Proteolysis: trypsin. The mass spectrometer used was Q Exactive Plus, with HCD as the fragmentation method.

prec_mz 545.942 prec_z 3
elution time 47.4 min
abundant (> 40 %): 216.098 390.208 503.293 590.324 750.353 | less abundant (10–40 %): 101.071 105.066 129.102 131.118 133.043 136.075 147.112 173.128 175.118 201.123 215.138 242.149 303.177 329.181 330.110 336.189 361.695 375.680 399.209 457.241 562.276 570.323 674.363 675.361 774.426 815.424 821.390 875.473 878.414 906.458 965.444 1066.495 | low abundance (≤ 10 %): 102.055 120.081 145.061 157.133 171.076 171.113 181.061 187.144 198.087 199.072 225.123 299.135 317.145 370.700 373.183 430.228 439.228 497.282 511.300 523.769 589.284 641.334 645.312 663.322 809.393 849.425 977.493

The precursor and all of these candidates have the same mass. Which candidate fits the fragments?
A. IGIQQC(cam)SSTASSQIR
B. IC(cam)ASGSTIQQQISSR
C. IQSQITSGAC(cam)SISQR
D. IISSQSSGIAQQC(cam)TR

The answer is C, IQSQITSGAC(cam)SISQR. Ion matches (b and y): 4 for A, 2 for B, 16 for C and 1 for D.

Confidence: 0.99
Identified fragments: y5+ at 590.32, y3+ at 390.21, y6+ at 750.35, int. QS at 216.10, y4+ at 503.29, imm. C(cam) at 133.04, b2+ at 242.15, y9+ at 965.44, y1+ at 175.12, y6++ at 375.68, b4+ at 457.24, y8+ at 878.41, b3+ at 329.18, b5+ at 570.32, imm. Q at 101.07, int. IT at 215.14, int. SI-CO at 173.13, y2+ at 303.18, y10+ at 1066.50, int. SI at 201.12, y7+ at 821.39, b8+ at 815.42, b2-NH3+ at 225.12, int. TSGA at 317.15, b4-H2O+ at 439.23, y12-H2O++ at 645.31, y3-NH3+ at 373.18, int. SG at 145.06, int. QS-H2O at 198.09, int. IT-CO at 187.14, int. SQIT at 430.23